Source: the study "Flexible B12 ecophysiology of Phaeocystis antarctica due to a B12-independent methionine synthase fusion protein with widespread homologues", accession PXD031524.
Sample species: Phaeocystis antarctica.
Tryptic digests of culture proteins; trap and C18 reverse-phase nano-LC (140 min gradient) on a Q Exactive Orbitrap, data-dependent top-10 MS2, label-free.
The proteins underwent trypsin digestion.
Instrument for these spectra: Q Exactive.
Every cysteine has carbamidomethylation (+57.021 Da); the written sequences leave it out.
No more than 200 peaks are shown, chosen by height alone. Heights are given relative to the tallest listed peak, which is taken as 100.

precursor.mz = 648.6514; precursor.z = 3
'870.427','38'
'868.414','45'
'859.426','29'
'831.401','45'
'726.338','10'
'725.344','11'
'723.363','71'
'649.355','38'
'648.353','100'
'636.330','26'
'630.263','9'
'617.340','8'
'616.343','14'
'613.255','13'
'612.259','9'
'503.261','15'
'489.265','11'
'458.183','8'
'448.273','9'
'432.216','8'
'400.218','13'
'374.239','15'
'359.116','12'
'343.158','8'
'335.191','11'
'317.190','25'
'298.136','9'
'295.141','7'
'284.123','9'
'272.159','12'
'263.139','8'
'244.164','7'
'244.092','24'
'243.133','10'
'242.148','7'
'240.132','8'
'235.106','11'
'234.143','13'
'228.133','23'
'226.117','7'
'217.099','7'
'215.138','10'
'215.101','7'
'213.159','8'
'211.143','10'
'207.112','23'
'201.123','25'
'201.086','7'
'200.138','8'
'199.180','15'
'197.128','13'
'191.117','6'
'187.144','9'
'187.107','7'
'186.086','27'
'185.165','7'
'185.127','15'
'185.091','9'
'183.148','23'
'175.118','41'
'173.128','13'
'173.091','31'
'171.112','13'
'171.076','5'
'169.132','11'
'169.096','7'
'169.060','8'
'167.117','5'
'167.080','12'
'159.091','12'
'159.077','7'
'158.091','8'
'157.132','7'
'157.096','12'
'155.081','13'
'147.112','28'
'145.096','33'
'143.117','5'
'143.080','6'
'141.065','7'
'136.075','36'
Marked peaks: 147.112 y1 +K, 374.239 y3 +NL, 489.265 y4 +D, 636.330 y5 +F, 723.363 y6 +S, 870.427 y7 +F, 173.091 b2 +TA, 272.159 b3 +V, 400.218 b4 +Q, 630.263 b6 +DD, 155.081 b2-18, 612.259 b6-18, 725.344 b7-18, 145.096 a2, 244.164 a3, 343.158 internal-VQD, 359.116 internal-QDD, 458.183 internal-VQDD
Hits:
  TAVQDDLPSFFSFDNLK | 0.99
PTMs: none; Formula: C89H130N20O29; Theoretical neutral mass: 1942.9313 Da; Share of listed intensity explained: 27%; Bond coverage: 10 of 16; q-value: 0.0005; Protein: Uncharacterized protein (PANT1444_LOCUS3807, A0A7S0HD95); Protein's organism: Phaeocystis antarctica; Residues the ladder does not order: T1-A2, L7-F10, N15-L16